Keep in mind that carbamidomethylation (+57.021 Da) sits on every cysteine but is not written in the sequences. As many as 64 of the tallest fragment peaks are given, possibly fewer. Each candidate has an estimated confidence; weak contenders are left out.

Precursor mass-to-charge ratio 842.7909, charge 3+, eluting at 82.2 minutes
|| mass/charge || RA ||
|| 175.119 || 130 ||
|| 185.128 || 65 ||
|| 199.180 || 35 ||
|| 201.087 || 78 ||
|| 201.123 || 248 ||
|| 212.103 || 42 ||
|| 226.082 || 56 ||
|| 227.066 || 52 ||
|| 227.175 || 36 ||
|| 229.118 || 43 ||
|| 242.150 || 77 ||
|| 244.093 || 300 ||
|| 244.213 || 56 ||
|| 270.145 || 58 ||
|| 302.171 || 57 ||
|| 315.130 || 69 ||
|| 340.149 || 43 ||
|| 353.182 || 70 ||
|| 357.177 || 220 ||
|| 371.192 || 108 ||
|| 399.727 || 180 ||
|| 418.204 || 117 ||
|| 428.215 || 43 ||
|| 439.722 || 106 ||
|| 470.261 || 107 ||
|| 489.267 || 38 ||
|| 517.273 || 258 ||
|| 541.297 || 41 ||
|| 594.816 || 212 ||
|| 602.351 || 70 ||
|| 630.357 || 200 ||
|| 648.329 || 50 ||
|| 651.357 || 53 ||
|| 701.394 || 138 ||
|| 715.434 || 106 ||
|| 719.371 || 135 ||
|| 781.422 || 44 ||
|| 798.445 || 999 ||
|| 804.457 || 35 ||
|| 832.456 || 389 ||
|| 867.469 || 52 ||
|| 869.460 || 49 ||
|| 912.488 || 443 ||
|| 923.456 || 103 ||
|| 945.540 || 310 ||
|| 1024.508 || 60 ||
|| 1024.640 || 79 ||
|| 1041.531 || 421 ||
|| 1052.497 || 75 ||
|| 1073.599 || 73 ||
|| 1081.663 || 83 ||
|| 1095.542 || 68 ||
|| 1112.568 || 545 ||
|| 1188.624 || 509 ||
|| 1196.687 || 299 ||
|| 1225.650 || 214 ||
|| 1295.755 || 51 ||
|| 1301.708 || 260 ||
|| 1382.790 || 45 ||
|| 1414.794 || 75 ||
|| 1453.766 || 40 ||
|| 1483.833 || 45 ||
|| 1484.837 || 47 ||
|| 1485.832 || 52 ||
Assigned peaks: 175.119 (y(1)), 418.204 (y(3)), 517.273 (y(4)), 630.357 (y(5)), 701.394 (y(6)), 798.445 (y(7)), 399.727 (y(7)²⁺), 912.488 (y(8)), 1041.531 (y(9)), 1112.568 (y(10)), 1225.650 (y(11)), 1453.766 (y(13)), 648.329 (b(5)), 719.371 (b(6)), 832.456 (b(7)), 945.540 (b(8)), 1073.599 (b(9)), 1188.624 (b(10)), 594.816 (b(10)²⁺), 1301.708 (b(11)), 651.357 (b(11)²⁺), 1414.794 (b(12)), 1485.832 (b(13)), 781.422 (y(7)-NH3), 1024.508 (y(9)-NH3), 1095.542 (y(10)-NH3), 804.457 (a(7)), 185.128 (int. AL), 199.180 (int. LL-CO), 201.087 (int. EA), 201.123 (int. DL-CO), 212.103 (int. NP), 226.082 (int. NE-H2O), 227.175 (int. LL), 229.118 (int. DL), 242.150 (int. LQ), 244.093 (int. NE), 315.130 (int. NEA), 357.177 (int. LQD), 428.215 (int. NEAL), 470.261 (int. LLQD)
Peptide: KLYNEALLQDLLAENPAIVNER (99%)
Monoisotopic mass: 2525.3490 Da | Error: +0.8 ppm | Explained intensity: 81% | Backbone bonds with an ion: 16 of 21 | Taxon: Entamoeba histolytica | Precursor neutral mass: 2525.351 Da | Residues whose order the peaks leave open: K1-E5, N20-E21

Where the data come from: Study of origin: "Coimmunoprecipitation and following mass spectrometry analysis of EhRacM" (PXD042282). The sample under study is from Entamoeba histolytica HM-1:IMSS. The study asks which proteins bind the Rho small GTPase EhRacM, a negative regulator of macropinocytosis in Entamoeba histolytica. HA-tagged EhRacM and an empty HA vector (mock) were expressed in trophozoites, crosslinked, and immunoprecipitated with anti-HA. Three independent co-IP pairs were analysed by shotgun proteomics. Sample conditions: strain: HM-1:IMSS; material: trophozoites; genotype: empty vector (pEhEx-HA mock); treatment: DSP crosslinking; medium: BIS medium; extract: anti-HA co-immunoprecipitation eluate. Proteins were subjected to digestion with trypsin. MS used: Orbitrap Fusion Lumos.